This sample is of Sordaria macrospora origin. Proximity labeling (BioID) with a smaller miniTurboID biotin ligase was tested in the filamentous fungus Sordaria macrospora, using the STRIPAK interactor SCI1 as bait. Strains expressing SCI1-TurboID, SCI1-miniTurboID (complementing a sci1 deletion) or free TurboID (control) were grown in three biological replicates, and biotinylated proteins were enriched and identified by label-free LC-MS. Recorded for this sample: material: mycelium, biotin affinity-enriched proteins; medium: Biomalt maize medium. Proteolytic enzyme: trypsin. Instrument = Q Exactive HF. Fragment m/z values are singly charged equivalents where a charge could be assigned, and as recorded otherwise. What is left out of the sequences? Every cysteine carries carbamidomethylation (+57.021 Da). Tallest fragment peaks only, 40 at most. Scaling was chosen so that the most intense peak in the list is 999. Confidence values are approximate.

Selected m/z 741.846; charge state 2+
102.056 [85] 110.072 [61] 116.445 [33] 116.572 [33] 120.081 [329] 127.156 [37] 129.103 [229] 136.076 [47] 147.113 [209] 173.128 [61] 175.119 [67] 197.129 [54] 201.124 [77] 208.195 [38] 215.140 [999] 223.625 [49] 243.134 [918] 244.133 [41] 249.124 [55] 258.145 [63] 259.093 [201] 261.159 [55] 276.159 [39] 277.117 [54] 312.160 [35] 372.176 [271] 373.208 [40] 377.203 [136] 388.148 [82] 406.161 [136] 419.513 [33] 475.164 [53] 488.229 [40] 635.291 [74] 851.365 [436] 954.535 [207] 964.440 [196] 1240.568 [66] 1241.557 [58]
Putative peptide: IEEFLSEEETEK
Chance of being right: 0.99
PTMs: none | Elemental formula: C64H99N13O27 | Calculated monoisotopic mass: 1481.6773 Da | Matched intensity: 84% | Cleavages seen: 8 of 11 | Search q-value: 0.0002 | Protein: ATP-dependent bile acid permease (SMACR_03122, A0A8S8ZWK8) | Measured neutral mass: 1481.677 Da | Order not shown by the fragments: I1-E2, S6-E7
Annotation: 215.14: a2; 243.13: b2; 851.37: y7; 120.08: imm(F); 372.18: b3; 129.10: y1-H2O; 147.11: y1; 259.09: internal-EE; 964.44: y8; 406.16: internal-EEF; 377.20: y3; 102.06: imm(E); 388.15: internal-EEF-H2O; 201.12: internal-LS; 635.29: y5; 1240.57: y10; 258.15: y2-H2O; 173.13: internal-LS-CO; 261.16: internal-FL; 249.12: internal-EF-CO; 277.12: internal-EF; 488.23: y4-H2O; 276.16: y2